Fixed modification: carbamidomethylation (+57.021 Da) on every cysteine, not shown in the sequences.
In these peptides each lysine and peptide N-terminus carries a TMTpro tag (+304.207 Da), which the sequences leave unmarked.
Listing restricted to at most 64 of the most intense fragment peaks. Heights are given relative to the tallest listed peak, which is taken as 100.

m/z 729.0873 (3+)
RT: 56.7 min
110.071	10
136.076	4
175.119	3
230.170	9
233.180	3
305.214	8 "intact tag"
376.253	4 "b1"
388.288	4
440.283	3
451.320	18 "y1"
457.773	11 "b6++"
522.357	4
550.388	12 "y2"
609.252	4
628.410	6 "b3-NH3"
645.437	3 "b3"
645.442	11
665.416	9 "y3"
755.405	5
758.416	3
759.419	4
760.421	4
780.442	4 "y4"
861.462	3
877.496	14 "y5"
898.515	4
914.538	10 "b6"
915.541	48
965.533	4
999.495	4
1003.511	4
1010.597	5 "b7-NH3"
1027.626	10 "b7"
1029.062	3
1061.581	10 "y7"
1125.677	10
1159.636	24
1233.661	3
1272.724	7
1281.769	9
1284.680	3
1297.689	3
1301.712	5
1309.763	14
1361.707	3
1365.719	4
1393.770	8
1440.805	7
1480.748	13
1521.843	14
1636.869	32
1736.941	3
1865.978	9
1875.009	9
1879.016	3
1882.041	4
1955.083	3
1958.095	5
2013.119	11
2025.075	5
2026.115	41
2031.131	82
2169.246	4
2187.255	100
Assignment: ALRPGDLPPSPDDVK
Estimated confidence: 0.99
Chemical formula: C85[13C]14H163N21[15N]4O29; Calculated mass: 2184.2400 Da; Backbone bonds with an ion: 10 of 14; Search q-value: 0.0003; Observed mass: 2184.240 Da

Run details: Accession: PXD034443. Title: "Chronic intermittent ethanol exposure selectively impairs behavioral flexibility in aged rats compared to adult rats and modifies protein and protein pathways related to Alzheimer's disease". The analysed material came from Rattus norvegicus. Experimental condition: material: hippocampus; time: young adult (8 weeks old at start); tmt mix: ethanol gavage and water gavage rats; fraction: 24. The proteins were cleaved with trypsin. Which instrument? Q Exactive HF.